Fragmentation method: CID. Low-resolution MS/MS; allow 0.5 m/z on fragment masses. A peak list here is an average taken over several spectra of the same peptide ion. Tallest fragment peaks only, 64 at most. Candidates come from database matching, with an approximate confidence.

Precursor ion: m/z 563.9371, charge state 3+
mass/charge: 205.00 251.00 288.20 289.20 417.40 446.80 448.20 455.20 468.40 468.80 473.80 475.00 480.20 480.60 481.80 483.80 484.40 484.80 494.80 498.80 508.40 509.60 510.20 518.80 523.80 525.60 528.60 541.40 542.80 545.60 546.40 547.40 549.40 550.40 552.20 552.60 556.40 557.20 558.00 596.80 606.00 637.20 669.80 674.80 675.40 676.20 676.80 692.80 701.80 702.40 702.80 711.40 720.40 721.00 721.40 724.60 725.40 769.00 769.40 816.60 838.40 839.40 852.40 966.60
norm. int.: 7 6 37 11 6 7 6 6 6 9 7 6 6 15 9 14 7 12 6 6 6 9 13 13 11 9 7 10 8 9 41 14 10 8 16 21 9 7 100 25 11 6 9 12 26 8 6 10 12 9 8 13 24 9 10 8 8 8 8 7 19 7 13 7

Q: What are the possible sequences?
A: YSTKEDKYEEEIR (prob. 0.99)

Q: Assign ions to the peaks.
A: parent-H2O+++ 558.00, y4 546.40, y2 288.20, y5 675.40, y11++ 720.40, y6 838.40, y7++ 483.80, y4 M+1 547.40, y11-H2O++ 711.40, b7 852.40, b11++ 701.80, y9++ 606.00, b11-H2O++ 692.80, y8++ 541.40, y10++ 669.80, y7 966.60, y6 M+1 839.40, b2 251.00, y3 417.40, b8++ 508.40, b4 480.20

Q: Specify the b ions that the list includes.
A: b2, b4, b7, b8 and b11.